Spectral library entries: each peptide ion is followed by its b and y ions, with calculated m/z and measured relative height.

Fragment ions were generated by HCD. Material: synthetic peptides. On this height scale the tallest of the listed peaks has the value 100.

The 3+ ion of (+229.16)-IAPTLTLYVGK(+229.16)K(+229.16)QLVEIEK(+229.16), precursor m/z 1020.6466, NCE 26
343.254|64 b1
376.276|37 y1
414.291|100 b2
505.318|16 y2
612.392|5 b4
618.402|21 y3
722.961|5 y8^2
725.476|6 b5
747.445|15 y4
808.513|7 b11^2
826.524|4 b6
846.513|10 y5
901.590|5 y9^2
930.100|23 y10^2
939.608|7 b7
959.597|6 y6
979.635|10 y11^2
987.142|21 b12^2
1051.171|11 b13^2
1061.166|7 y12^2
1087.656|6 y7
1102.671|3 b8
1107.713|9 b14^2
1117.708|5 y13^2
1157.247|12 b15^2
1168.232|6 y14^2
1201.739|3 b9
1221.769|11 b16^2
1278.311|5 b17^2
1323.824|34 y17^2
1342.832|12 b18^2
1359.343|19 y18^2

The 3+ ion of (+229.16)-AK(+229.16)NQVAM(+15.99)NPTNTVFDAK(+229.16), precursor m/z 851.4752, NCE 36
301.207|4 b1
329.736|2 b2^2
376.276|30 y1
386.758|5 b3^2
447.313|100 y2
450.787|51 b4^2
500.321|55 b5^2
535.840|78 b6^2
562.340|38 y3
609.357|29 b7^2
611.337|4 y9^2
658.465|4 b2
666.379|46 b8^2
709.408|81 y4
714.905|3 b9^2
765.429|6 b10^2
772.508|5 b3
808.477|29 y5
822.451|7 b11^2
872.974|3 b12^2
900.567|14 b4
909.524|18 y6
999.635|13 b5
1023.567|17 y7
1070.672|14 b6
1124.615|6 y8
1217.708|2 b7
1221.668|13 y9
1331.751|4 b8
1335.711|2 y10

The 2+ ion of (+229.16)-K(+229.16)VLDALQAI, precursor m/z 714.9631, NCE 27
132.102|2 y1
203.139|2 y2
331.198|6 y3
444.282|1 y4
457.807|28 b4^2
493.326|5 b5^2
515.319|1 y5
549.868|20 b6^2
587.428|1 b1
613.897|100 b7^2
649.416|100 b8^2
686.497|1 b2
799.581|1 b3
914.608|2 b4
985.645|2 b5
1098.729|8 b6

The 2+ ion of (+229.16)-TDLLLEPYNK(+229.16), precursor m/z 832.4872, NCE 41
331.218|10 b1
376.276|16 y1
446.245|100 b2
490.319|15 y2
559.329|47 b3
653.382|5 y3
672.413|38 b4
750.435|29 y4
785.497|13 b5
879.477|3 y5
914.540|8 b6
992.561|2 y6

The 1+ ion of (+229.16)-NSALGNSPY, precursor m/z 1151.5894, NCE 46
279.134|11 y2
344.213|74 b1
431.245|100 b2
502.282|46 b3
615.366|13 b4
672.388|6 b5
786.431|4 b6

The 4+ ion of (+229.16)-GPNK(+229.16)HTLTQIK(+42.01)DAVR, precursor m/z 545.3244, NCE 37
175.119|37 y1
331.540|34 b5^3
345.224|47 y3
365.222|99 b6^3
402.917|18 b7^3
428.276|93 b4^2
436.599|27 b8^3
460.251|69 y4
479.286|24 b9^3
496.806|65 b5^2
547.330|31 b6^2
603.872|34 b7^2
630.357|100 y5
654.395|24 b8^2
718.425|29 b9^2
743.441|71 y6
774.967|13 b10^2
871.500|30 y7
972.547|43 y8
1085.631|12 y9

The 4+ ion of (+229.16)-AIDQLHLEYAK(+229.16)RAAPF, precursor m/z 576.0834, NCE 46
263.139|27 y2
301.207|31 b1
334.176|2 y3
414.291|24 b2
454.264|7 b6^2
495.308|2 y7^2
510.806|2 b7^2
511.291|2 y11^3
529.318|100 b3
561.314|2 y5
575.327|4 b8^2
576.840|8 y8^2
641.361|12 y9^2
657.377|59 b4
697.903|15 y10^2
766.433|4 y11^2
770.461|19 b5
1152.673|2 y8
1281.715|2 y9
1394.799|1 y10

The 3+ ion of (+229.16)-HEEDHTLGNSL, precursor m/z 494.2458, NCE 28
110.071|2 Imm-H
132.102|57 y1
184.118|3 b1^2
219.134|55 y2
248.639|2 b2^2
313.161|2 b3^2
333.177|3 y3
367.229|41 b1
370.674|2 b4^2
439.204|17 b5^2
489.728|41 b6^2
496.272|2 b2
546.270|23 b7^2
574.780|38 b8^2
625.314|3 b3
631.802|100 b9^2
675.318|68 b10^2
740.341|7 b4
877.400|4 b5
978.448|2 b6